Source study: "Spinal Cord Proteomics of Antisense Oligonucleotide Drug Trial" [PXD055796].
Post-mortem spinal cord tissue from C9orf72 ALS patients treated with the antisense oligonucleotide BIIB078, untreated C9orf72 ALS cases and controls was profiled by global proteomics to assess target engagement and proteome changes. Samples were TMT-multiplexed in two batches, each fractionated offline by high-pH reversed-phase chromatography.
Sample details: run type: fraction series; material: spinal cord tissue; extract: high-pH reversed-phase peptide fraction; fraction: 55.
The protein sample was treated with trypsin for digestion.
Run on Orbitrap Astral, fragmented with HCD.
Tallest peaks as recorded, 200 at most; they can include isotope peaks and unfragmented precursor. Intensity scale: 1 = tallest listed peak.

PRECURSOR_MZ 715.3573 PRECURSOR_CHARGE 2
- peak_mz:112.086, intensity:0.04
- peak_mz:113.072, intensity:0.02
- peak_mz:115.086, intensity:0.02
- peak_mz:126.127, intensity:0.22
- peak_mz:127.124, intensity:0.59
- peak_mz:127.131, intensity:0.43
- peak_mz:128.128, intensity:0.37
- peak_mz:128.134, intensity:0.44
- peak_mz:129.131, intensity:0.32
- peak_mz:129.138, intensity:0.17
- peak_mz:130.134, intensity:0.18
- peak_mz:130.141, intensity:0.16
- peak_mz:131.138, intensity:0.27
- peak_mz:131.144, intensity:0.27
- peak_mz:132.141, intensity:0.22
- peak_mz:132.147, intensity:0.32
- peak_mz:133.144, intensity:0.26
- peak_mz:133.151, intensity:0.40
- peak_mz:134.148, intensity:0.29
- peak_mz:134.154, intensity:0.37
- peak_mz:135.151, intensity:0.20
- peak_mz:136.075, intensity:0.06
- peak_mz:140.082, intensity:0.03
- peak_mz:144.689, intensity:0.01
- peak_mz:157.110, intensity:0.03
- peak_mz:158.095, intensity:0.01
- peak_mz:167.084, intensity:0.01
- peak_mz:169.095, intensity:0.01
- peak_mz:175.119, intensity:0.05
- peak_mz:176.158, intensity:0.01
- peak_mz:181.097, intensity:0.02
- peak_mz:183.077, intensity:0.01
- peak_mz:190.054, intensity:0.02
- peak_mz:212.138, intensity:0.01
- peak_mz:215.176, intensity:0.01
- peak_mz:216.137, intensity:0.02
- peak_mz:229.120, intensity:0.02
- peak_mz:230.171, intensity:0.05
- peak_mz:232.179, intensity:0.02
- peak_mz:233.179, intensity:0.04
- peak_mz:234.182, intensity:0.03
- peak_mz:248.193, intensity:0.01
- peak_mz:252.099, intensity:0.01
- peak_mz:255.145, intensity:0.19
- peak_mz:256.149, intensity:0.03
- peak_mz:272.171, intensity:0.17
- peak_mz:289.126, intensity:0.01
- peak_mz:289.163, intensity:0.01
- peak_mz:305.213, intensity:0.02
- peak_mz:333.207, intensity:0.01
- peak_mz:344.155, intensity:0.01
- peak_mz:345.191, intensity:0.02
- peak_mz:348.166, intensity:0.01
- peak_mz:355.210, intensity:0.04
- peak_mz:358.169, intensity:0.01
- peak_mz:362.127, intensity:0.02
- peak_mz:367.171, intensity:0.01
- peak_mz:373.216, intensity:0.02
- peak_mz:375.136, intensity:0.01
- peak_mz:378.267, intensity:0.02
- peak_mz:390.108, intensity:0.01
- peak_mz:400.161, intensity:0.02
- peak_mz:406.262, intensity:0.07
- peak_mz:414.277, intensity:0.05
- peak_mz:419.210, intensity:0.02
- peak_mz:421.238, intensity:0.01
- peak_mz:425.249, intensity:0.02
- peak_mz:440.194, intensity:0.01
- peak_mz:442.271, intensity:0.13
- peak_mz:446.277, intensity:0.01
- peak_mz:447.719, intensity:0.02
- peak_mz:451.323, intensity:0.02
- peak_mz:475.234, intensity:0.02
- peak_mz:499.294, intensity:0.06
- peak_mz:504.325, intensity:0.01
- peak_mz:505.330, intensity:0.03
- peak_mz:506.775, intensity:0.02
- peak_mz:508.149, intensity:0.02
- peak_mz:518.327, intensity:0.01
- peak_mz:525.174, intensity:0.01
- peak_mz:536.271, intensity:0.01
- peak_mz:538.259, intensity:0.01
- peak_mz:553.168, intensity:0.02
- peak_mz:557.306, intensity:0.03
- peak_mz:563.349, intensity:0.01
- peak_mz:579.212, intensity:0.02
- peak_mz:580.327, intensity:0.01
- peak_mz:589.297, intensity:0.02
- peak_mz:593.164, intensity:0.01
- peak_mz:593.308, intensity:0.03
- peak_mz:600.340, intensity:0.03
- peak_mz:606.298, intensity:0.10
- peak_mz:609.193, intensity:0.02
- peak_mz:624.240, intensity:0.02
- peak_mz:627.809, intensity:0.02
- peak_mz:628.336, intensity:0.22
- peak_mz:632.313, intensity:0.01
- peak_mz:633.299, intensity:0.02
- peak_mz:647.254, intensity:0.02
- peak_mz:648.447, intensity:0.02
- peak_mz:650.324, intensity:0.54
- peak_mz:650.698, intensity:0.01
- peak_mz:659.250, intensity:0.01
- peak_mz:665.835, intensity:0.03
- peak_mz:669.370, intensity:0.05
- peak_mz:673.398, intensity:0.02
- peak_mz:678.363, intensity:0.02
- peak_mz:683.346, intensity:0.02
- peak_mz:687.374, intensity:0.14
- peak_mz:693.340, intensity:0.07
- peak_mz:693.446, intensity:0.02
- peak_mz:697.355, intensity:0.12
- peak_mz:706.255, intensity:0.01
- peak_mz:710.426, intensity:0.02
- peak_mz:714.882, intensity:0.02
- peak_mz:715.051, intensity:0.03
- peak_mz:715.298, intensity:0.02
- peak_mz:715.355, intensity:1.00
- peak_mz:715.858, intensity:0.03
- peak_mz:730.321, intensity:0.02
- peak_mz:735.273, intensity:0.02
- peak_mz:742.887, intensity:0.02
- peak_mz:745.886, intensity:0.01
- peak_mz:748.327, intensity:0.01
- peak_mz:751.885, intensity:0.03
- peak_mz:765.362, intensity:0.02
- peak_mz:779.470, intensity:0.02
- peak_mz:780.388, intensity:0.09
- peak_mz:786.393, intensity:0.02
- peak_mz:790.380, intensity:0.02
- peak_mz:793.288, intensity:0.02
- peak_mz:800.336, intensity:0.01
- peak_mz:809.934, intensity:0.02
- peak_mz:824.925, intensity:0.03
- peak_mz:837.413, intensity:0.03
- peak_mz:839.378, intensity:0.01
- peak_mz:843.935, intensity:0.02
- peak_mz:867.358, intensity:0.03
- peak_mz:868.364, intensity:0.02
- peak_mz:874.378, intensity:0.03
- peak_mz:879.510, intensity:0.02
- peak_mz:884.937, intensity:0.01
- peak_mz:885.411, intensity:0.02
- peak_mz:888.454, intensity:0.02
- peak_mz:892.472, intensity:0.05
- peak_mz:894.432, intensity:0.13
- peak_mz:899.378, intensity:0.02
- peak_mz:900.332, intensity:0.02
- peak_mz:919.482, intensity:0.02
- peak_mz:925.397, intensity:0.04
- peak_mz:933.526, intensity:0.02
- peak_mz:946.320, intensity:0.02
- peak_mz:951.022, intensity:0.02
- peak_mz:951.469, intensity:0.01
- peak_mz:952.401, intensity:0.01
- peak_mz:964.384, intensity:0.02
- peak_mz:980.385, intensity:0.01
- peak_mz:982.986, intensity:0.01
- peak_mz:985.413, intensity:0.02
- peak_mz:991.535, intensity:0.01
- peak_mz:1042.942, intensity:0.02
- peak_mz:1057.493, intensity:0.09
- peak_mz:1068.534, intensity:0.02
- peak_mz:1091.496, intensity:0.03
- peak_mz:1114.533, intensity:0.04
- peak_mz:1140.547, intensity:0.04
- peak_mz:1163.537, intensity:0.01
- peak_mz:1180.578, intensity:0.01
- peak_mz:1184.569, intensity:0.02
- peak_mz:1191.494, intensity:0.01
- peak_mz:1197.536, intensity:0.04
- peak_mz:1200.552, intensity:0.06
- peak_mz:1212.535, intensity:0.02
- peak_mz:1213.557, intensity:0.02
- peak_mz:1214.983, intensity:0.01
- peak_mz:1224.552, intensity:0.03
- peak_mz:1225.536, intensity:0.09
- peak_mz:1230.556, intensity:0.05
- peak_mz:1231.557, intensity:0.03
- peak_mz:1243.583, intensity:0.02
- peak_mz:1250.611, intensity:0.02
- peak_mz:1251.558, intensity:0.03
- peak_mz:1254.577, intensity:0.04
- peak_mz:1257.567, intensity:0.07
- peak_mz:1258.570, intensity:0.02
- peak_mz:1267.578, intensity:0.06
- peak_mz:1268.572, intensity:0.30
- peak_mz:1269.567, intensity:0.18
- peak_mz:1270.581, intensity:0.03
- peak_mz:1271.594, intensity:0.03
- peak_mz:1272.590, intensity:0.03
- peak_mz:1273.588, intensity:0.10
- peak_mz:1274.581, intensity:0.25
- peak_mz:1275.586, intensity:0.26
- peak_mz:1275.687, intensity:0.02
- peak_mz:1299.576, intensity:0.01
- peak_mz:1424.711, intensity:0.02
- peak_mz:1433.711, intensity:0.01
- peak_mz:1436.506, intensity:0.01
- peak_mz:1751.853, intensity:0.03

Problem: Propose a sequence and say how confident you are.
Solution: (+304.21)-TVC(+57.02)N(+0.98)GGYTPR (99%)

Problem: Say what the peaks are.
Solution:
immonium R-NH3 112.086
reporter 126.127
reporter 127.124
reporter 127.131
reporter 128.128
reporter 128.134
reporter 129.131
reporter 129.138
reporter 130.134
reporter 130.141
reporter 131.138
reporter 131.144
reporter 132.141
reporter 132.147
reporter 133.144
reporter 133.151
reporter 134.148
reporter 134.154
reporter 135.151
immonium Y 136.075
y1-H2O 157.110
y1-NH3 158.095
y1 175.119
y2-NH3 255.145
y2-NH3+i 256.149
y2 272.171
whole tag 305.213
y3-H2O 355.210
y3 373.216
int(VC(+57.02)N(+0.98)) 375.136
a1 378.267
int(C(+57.02)N(+0.98)GG) 390.108
b1 406.262
b2 505.330
y5 593.308
y6-H2O 632.313
y6-NH3 633.299
y6 650.324
prec(2+) 715.355
prec(2+)+i 715.858
y7-NH3 748.327
y7 765.362
b4 780.388
b5 837.413
b6 894.432
b7 1057.493

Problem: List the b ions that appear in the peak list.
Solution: b1, b2, b4, b5, b6 and b7.

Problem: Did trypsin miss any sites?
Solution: It has none.